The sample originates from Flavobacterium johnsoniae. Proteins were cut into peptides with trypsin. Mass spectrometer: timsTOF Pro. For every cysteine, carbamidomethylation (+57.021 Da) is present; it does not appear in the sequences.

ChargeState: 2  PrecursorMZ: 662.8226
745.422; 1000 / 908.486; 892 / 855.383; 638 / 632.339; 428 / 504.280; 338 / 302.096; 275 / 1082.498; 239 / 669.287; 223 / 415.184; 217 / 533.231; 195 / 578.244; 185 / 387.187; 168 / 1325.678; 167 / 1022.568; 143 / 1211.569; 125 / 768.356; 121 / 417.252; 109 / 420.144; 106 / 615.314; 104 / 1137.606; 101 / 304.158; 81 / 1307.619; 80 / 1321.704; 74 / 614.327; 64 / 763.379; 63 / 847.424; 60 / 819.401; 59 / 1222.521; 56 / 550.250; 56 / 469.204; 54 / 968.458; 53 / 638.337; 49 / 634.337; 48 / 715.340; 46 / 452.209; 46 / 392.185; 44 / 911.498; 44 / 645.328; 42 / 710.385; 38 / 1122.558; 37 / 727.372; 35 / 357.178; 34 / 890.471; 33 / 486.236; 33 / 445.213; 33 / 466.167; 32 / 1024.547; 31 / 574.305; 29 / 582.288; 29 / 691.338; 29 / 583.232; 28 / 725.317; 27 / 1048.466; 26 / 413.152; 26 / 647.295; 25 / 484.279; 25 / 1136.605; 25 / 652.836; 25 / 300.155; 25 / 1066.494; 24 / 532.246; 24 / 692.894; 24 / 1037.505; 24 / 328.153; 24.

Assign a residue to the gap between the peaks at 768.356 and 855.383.
With a residue mass of 87.032, serine (S) matches the gap of 87.027.

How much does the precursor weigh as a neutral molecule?
With 1.00728 as the proton mass, (m/z − 1.00728) × 2 = 1323.631 Da.

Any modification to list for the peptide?
No, none to report.

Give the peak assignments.
304.16 -> y2; 669.29 -> y5; 768.36 -> y6; 855.38 -> y7; 968.46 -> y8; 1082.50 -> y9; 1211.57 -> y10; 357.18 -> b3

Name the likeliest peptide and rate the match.
LENISVSYDER
Probability: 99%
Another precursor seems to contribute: DADLYIQSGNVK (2+, m/z 661.83): 302.10 -> b3; 415.18 -> b4; 504.28 -> y5; 578.24 -> b5; 632.34 -> y6; 745.42 -> y7; 908.49 -> y8